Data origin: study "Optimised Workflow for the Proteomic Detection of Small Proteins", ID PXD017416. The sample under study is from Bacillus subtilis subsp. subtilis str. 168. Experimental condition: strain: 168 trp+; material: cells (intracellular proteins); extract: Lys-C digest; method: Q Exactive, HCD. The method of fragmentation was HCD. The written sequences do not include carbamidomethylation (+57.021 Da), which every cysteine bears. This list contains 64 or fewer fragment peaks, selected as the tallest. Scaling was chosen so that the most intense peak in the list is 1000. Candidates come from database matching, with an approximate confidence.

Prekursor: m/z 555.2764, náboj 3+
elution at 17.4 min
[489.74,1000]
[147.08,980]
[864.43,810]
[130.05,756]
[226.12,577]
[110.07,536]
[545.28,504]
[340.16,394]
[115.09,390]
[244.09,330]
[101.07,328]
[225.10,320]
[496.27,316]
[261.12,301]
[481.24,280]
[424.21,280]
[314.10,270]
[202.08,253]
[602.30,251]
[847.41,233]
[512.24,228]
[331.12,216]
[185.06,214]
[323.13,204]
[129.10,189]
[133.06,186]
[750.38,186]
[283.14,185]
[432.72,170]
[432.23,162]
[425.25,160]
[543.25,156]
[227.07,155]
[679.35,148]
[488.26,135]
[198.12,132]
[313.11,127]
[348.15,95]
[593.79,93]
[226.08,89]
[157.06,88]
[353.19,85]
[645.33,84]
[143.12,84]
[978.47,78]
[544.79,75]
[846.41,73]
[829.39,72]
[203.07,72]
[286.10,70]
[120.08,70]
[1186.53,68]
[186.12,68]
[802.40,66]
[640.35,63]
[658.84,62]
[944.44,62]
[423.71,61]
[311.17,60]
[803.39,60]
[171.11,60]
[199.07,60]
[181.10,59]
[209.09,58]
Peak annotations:
147.08 → y1 +Q
261.12 → y2 +N
348.15 → y3 +S
225.10 → b2 +HS
353.19 → b3 +K
679.35 → b6 +PTQ
750.38 → b7 +A
864.43 → b8 +N
432.72 → b8²⁺
481.24 → b9²⁺ +P
545.28 → b10²⁺ +Q
602.30 → b12²⁺ +GG
658.84 → b13²⁺ +I
130.05 → y1-NH3
244.09 → y2-NH3
331.12 → y3-NH3
432.23 → b4-H2O
846.41 → b8-H2O
847.41 → b8-NH3
423.71 → b8-H2O²⁺
424.21 → b8-NH3²⁺
593.79 → b12-NH3²⁺
143.12 → int. GI-CO
171.11 → int. GI
198.12 → int. PQ-CO
202.08 → int. SN
226.12 → int. PQ
283.14 → int. ANP
340.16 → int. NPQ
512.24 → int. PTQAN
101.07 → imm. Q
110.07 → imm. H
What it could be: {"HSKPTQANPQGGISNQ": "high, 99%"}
Calculated mass: 1662.8074 Da | Cleavages seen: 11 of 15 | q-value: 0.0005 | Protein match: Large ribosomal subunit protein uL24 (rplX, P0CI78) | Residues: 44-59 | Precursor neutral mass: 1662.807 Da | Cleavage: one end was not made by the enzyme